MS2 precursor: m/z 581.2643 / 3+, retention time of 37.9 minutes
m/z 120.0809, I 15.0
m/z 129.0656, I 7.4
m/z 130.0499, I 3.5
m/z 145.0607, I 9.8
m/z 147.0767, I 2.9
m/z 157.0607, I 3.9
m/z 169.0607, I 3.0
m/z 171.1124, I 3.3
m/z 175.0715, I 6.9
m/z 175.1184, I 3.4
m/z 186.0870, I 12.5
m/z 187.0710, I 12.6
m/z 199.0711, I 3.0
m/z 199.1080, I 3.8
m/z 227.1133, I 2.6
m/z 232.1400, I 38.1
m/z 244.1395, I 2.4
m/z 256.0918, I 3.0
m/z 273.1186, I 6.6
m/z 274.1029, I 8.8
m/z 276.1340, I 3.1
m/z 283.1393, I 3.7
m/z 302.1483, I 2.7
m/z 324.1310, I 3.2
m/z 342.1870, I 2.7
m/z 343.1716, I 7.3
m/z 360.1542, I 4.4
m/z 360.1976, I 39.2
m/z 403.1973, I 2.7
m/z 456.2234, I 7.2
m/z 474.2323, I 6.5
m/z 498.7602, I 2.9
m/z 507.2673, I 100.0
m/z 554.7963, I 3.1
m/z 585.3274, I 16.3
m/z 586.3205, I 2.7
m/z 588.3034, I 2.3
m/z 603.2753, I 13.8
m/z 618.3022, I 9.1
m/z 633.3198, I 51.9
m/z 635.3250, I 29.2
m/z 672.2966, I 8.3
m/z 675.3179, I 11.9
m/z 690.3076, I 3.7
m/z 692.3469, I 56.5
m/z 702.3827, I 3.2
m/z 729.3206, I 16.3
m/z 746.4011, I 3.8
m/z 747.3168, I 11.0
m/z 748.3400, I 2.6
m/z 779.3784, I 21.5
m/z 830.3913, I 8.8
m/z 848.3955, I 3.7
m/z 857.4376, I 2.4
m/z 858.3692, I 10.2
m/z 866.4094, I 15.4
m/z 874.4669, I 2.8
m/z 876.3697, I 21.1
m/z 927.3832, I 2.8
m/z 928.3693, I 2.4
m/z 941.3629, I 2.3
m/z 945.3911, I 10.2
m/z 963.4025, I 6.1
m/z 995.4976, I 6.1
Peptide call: TPGFAESGQ(+0.98)SSGQFQGR
Reliability: very strong, 99%
Other candidates: none in contention
Elemental formula: C73H108N22O28
Calculated monoisotopic mass: 1740.7703 Da
Error: +0.4 ppm
Bond coverage: 13 of 16
Protein: Aryl hydrocarbon receptor nuclear translocator 2 (ARNT2, Q9HBZ2)
Measured neutral mass: 1740.771 Da
Order not fixed by the main ion series: T1-P2, G3-F4, G8-Q9
Explained peaks:
- y1, 175.1184
- y2, 232.1400
- y3, 360.1976
- y4, 507.2673
- y5, 635.3250
- y6, 692.3469
- y7, 779.3784
- y8, 866.4094
- b2, 199.1080
- b4, 403.1973
- b5, 474.2323
- b6, 603.2753
- b7, 690.3076
- b9, 876.3697
- b10, 963.4025
- y3-H2O, 342.1870
- y3-NH3, 343.1716
- y5-NH3, 618.3022
- y6-NH3, 675.3179
- y8-H2O, 848.3955
- b5-H2O, 456.2234
- b7-H2O, 672.2966
- b8-H2O, 729.3206
- b10-H2O, 945.3911
- a2, 171.1124
- SG internal, 145.0607
- SS-CO internal, 147.0767
- SS-H2O internal, 157.0607
- SS internal, 175.0715
- GQ internal, 186.0870
- GQ(+0.98) internal, 187.0710
- ESG-H2O internal, 256.0918
- SGQ internal, 273.1186
- ESG internal, 274.1029
- QF internal, 276.1340
- PGF internal, 302.1483
- imm(F), 120.0809
Apparently also in the isolation window: SRPPFPGQQIPSQSSK (3+, m/z 580.97): b2 244.1395, y6 633.3198, y7 746.4011, y8 874.4669, b9 995.4976

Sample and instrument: Species sampled: Homo sapiens. Digest: trypsin. Fragmentation by HCD.